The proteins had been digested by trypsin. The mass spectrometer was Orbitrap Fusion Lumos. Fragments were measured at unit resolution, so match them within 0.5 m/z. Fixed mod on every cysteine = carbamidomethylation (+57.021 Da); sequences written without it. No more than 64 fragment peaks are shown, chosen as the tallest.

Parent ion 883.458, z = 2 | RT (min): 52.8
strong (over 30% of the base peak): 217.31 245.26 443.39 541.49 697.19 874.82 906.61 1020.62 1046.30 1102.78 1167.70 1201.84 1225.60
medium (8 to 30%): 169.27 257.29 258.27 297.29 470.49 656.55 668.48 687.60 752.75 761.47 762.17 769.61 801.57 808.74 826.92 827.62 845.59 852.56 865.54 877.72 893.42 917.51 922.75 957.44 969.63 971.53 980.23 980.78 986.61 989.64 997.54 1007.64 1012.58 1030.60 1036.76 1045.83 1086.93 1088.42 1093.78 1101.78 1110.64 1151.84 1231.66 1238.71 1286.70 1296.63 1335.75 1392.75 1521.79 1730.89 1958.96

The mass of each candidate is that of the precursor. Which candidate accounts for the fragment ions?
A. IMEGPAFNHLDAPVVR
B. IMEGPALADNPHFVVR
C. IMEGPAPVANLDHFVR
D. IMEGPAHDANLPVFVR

Candidate A.

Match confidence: 99%
Fragment matches: 470.49: y4; 541.49: y5 +A; 656.55: y6 +D; 769.61: y7 +L; 906.61: y8 +H; 1020.62: y9 +N; 1167.70: y10 +F; 1238.71: y11 +A; 1335.75: y12 +P; 668.48: y12(2+); 1392.75: y13 +G; 697.19: y13(2+); 1521.79: y14 +E; 761.47: y14(2+); 826.92: y15(2+) +M; 245.26: b2 +IM; 997.54: b9; 1110.64: b10 +L; 1225.60: b11 +D; 1296.63: b12 +A; 257.29: y2-NH3; 217.31: a2; 874.82: precursor-H2O(2+)